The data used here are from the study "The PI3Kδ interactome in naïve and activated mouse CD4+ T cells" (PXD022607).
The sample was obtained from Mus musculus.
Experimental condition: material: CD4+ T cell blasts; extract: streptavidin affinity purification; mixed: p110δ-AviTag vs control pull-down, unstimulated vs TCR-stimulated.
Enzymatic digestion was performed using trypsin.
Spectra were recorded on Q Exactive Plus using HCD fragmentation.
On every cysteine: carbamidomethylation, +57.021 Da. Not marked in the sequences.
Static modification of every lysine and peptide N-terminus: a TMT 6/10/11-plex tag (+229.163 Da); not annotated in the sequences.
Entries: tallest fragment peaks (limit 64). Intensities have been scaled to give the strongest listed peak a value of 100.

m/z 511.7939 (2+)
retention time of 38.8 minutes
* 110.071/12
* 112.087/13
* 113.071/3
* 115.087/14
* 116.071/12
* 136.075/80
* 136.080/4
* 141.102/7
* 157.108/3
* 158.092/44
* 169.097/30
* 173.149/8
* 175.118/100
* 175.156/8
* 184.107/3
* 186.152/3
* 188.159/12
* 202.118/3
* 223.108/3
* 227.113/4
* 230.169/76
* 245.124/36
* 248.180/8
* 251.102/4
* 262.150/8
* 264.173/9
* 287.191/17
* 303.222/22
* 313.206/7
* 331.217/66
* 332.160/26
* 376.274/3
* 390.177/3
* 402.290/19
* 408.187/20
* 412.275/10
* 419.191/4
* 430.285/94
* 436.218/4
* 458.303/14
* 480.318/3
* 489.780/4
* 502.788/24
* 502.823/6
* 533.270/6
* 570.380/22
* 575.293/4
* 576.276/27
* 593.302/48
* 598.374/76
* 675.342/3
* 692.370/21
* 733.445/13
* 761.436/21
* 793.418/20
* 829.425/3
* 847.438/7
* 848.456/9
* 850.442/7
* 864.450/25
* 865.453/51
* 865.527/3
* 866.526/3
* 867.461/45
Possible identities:
* TVPAYSR 0.95
PTMs: only the fixed ones | Calculated monoisotopic mass: 1021.5759 Da | Precursor mass error: -2.6 ppm | Intensity explained: 73% | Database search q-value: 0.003 | Protein: Ribosome biogenesis protein BOP1 (Bop1, P97452)
Assignments:
ion	m/z
imm(R-NH3)	112.087
imm(Y)	136.075
internal PA-CO	141.102
y1-H2O	157.108
y1-NH3	158.092
internal PA	169.097
y1	175.118
internal YS-CO	223.108
tag ion	230.169
y2-NH3	245.124
internal YS	251.102
y2	262.150
a1	303.222
b1	331.217
internal PAY	332.160
a2	402.290
y3-NH3	408.187
b2-H2O	412.275
internal PAYS	419.191
b2	430.285
precursor-H2O++	502.788
a4	570.380
y5-H2O	575.293
y5-NH3	576.276
y5	593.302
b4	598.374
y6-NH3	675.342
y6	692.370
a5	733.445
b5	761.436